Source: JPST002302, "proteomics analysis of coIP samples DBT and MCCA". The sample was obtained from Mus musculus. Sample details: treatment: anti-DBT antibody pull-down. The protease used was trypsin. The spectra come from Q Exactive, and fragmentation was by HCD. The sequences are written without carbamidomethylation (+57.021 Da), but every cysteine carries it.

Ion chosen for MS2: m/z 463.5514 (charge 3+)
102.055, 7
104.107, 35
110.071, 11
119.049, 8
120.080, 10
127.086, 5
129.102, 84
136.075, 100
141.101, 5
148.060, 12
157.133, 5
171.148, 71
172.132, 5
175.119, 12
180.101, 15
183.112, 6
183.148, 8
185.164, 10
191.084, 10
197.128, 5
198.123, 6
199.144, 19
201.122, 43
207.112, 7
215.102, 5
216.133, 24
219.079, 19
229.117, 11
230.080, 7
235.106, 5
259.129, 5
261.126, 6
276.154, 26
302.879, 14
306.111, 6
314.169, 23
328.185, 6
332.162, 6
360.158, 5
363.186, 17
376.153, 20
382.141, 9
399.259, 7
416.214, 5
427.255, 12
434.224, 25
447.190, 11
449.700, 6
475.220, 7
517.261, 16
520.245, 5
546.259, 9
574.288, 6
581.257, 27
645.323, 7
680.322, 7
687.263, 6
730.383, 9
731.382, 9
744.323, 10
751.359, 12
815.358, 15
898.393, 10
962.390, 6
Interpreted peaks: 102.06 (E immonium); 136.08 (Y immonium); 148.06 (y(1)); 171.15 (a(2)); 191.08 (int. M[+15.9949]A-CO); 198.12 (int. SK-H2O); 199.14 (b(2)); 201.12 (int. DL-CO); 207.11 (int. AY-CO); 215.10 (int. VD); 216.13 (int. SK); 219.08 (int. M[+15.9949]A); 229.12 (int. DL); 235.11 (int. AY); 259.13 (y(2)-NH3); 261.13 (int. LM[+15.9949]); 276.15 (y(2)); 306.11 (int. M[+15.9949]AS); 314.17 (b(3)); 328.19 (int. VDL); 332.16 (int. LM[+15.9949]A); 363.19 (y(3)); 376.15 (int. DLM[+15.9949]); 382.14 (int. M[+15.9949]AY); 399.26 (a(4)); 416.21 (y(4)-H2O); 427.26 (b(4)); 434.22 (y(4)); 447.19 (int. DLM[+15.9949]A); 475.22 (int. VDLM[+15.9949]); 517.26 (y(5)-CH4SO); 574.29 (b(5)); 581.26 (y(5)); 645.32 (b(6)); 680.32 (y(6)-CH4SO); 744.32 (y(6)); 751.36 (y(7)-CH4SO); 815.36 (y(7)); 898.39 (y(8)-CH4SO); 962.39 (y(8))
Peptide: VVDLM[+15.9949]AYM[+15.9949]ASKE
Est. probability: 0.99
Modified residues: oxidation on M5 and oxidation on M8; Chemical formula: C59H97N13O21S2; Matched intensity: 69%; Bonds covered: 10 of 11; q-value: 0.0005; Order not fixed by the main ion series: none